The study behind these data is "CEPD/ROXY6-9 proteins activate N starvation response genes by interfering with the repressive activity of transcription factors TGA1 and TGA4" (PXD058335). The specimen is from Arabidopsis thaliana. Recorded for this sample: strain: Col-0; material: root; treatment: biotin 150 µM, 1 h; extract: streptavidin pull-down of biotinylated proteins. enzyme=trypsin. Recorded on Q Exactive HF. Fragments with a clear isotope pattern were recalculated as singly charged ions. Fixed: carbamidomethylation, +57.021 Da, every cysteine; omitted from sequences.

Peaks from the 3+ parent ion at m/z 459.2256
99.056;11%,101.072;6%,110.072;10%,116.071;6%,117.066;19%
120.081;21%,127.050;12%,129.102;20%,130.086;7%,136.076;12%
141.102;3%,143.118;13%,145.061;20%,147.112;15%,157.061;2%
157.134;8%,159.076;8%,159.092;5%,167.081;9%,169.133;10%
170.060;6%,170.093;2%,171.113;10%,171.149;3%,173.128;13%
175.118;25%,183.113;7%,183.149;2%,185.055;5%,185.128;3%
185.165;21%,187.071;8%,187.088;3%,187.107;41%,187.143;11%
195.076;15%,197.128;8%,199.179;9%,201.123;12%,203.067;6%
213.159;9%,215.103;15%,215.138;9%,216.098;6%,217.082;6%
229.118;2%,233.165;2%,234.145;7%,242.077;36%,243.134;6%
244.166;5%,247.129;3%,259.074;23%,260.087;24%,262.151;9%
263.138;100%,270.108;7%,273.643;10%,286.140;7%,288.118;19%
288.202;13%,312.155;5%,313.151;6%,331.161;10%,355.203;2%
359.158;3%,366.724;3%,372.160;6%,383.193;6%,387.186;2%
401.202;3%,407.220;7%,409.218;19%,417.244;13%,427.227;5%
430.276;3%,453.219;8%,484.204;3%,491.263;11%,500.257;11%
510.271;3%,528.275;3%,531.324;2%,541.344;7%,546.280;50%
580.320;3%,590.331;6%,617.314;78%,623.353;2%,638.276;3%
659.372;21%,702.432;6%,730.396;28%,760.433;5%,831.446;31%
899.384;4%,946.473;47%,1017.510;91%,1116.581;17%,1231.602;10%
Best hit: GSDVADTIAHFSR
Confidence: 99%
Modifications: none; Elemental formula: C58H90N18O21; Error: +1.6 ppm; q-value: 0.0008; Protein's organism: Arabidopsis thaliana; Measured neutral mass: 1374.655 Da; Cleavage: one end was not made by the enzyme
Explained peaks:
y9+: 1017.510
y5+: 617.314
y4+: 546.280
y8+: 946.473
internal-DV-CO: 187.107
b3-H2O+: 242.077
y7+: 831.446
y6+: 730.396
y1+: 175.118
b3+: 260.087
imm F: 120.081
b2+: 145.061
y3+: 409.218
internal-ADT: 288.118
a2+: 117.066
y10+: 1116.581
internal-DV: 215.103
internal-VA-CO: 143.118
b2-H2O+: 127.050
internal-TI-CO: 187.143
y9-H2O++: 500.257
imm H: 110.072
y4++: 273.643
internal-VA: 171.113
y11+: 1231.602
a4+: 331.161
internal-TI: 215.138
y2+: 262.151
internal-AD-CO: 159.076
internal-TI-H2O: 197.128
prec-H2O+++: 453.219
internal-AD: 187.071
internal-IA-CO: 157.134
internal-ADT-H2O: 270.108
y7-H2O++: 407.220
internal-DVA: 286.140
internal-DT: 217.082
internal-SD: 203.067
internal-SD-H2O: 185.055
internal-IA: 185.128
internal-ADTI: 401.202
b4+: 359.158
internal-VADT: 387.186